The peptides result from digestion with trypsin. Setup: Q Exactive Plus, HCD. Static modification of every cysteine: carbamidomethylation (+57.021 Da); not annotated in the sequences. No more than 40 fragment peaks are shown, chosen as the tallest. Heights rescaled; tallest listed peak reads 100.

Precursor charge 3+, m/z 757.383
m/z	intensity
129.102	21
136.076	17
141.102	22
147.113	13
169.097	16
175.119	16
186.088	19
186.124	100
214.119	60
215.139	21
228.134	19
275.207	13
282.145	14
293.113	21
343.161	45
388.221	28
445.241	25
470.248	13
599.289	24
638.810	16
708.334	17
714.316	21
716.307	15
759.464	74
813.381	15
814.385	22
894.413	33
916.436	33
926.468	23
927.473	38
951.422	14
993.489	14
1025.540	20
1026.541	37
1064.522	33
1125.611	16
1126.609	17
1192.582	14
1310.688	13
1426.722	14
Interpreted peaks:
- immonium Y, 136.076
- y1, 175.119
- a2, 186.124
- b2, 214.119
- b3, 343.161
- y4, 470.248
- y5, 599.289
- y6, 714.316
- y7, 813.381
- y8, 926.468
- y9, 1025.540
Hits:
1. NVEYIVQDGQVVLVDEHTGR (90%)
Elemental formula: C98H156N28O34 | Calculated monoisotopic mass: 2269.1339 Da | Share of listed intensity explained: 35% | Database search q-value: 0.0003 | Precursor neutral mass: 2269.127 Da | Order not shown by the fragments: N1-V2, Y4-V11, H17-G19